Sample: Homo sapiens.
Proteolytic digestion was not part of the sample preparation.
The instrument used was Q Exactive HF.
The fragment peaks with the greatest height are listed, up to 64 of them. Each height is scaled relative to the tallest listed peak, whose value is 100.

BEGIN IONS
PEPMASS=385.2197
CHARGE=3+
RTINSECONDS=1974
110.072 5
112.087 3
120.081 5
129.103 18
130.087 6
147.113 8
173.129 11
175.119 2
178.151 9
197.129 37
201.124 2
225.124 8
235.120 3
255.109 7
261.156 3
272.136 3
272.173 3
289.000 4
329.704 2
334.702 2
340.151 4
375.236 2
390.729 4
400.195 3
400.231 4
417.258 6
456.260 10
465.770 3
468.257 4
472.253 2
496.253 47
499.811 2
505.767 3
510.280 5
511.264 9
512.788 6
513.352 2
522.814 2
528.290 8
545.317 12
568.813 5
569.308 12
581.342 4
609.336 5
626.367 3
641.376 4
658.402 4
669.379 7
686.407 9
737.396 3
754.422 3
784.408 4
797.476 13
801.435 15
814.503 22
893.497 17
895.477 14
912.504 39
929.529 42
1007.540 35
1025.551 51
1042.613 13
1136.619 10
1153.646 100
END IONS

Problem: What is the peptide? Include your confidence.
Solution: (-17.03)-QLDRIQRNK, 0.99

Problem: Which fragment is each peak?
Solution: 147.11 [y1+], 261.16 [y2+], 417.26 [y3+], 545.32 [y4+], 658.40 [y5+], 329.70 [y5++], 814.50 [y6+], 272.17 [y6+++], 929.53 [y7+], 1042.61 [y8+], 225.12 [b2+], 340.15 [b3+], 496.25 [b4+], 609.34 [b5+], 737.40 [b6+], 893.50 [b7+], 1007.54 [b8+], 129.10 [y1-H2O+], 130.09 [y1-NH3+], 400.23 [y3-NH3+], 528.29 [y4-NH3+], 641.38 [y5-NH3+], 797.48 [y6-NH3+], 912.50 [y7-NH3+], 456.26 [y7-H2O++], 197.13 [a2+], 468.26 [a4+], 581.34 [a5+], 1153.65 [parent+], 272.14 [internal DR], 112.09 [imm(R-NH3)]